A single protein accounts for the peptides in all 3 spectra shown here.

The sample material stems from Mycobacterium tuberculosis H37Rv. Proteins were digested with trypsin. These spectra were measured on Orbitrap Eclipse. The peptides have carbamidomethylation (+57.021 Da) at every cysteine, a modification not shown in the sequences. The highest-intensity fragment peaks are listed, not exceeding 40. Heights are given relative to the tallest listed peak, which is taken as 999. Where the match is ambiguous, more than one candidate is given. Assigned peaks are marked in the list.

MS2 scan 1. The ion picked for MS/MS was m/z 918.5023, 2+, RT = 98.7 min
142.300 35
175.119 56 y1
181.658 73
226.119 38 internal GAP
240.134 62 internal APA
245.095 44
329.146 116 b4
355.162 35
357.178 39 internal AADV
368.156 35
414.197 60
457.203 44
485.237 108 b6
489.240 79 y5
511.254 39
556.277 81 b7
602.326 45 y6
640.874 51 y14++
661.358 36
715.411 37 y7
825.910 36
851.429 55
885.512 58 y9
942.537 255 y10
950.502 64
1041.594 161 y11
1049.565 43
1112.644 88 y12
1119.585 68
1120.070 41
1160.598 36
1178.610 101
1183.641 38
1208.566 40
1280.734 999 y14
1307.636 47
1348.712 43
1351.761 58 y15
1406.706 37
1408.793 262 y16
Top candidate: AAADVGAPAAVGGLLLGGAER
How sure: 0.99

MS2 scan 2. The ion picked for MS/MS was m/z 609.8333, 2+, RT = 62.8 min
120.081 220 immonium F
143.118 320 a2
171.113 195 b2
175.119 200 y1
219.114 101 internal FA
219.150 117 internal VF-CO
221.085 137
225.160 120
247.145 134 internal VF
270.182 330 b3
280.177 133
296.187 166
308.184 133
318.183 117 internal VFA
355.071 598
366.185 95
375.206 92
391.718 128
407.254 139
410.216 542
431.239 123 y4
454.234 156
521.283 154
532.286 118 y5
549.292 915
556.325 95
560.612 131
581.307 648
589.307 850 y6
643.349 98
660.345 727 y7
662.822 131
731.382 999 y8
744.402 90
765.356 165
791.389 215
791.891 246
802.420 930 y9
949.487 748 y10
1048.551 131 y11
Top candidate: GIVFAAAGTAGQR
How sure: 0.99

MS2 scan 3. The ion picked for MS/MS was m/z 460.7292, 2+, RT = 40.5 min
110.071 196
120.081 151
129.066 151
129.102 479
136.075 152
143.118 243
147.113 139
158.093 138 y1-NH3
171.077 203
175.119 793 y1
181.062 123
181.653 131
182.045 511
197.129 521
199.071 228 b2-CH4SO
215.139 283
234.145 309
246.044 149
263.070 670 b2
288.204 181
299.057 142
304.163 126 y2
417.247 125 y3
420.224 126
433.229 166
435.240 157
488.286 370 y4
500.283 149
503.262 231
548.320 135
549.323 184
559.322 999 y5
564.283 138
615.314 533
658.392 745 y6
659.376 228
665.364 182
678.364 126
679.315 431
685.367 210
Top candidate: DM[+15.9949]VAALER
How sure: 0.99

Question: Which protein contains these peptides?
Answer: aldehyde dehydrogenase (NAD(+)) (pcd, L7N650).

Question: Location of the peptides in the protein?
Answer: AAADVGAPAAVGGLLLGGAER (193-213), GIVFAAAGTAGQR (273-285), DMVAALER (336-343).

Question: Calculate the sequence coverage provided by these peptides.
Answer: 42 of 494 residues (9%).